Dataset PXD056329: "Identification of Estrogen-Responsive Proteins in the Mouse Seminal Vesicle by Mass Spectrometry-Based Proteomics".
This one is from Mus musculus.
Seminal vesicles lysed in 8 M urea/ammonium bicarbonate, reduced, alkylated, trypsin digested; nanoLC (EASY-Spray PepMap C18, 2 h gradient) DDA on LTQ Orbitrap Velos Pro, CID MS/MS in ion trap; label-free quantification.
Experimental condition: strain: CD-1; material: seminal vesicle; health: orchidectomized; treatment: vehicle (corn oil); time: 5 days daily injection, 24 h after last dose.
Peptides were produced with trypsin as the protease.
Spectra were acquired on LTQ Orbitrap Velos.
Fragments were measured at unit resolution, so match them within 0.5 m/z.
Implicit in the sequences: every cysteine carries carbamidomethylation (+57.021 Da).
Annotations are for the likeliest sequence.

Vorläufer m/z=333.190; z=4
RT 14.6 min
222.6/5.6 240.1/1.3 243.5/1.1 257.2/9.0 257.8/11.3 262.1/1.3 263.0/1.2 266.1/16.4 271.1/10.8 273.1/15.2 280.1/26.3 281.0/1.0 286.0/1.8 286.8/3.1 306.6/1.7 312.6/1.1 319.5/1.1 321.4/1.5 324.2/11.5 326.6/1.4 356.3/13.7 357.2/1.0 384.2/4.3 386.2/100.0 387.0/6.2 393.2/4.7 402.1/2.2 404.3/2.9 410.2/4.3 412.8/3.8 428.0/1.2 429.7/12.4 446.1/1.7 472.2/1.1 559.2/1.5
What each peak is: [(271.1, "b5-H2O++"), (273.1, "y4++"), (280.1, "b5++"), (384.2, "b7-H2O++"), (386.2, "y6++ or b10+++"), (393.2, "b7++"), (429.7, "y7++")]
ID: TKELSPELKER, confident
Modifications: none; Elemental formula: C57H100N16O20; Share of listed intensity explained: 61%; Cleavages seen: 3 of 10; Neutral mass: 1328.731 Da; Residues the ladder does not order: T1-L4, P6-E7, L8-R11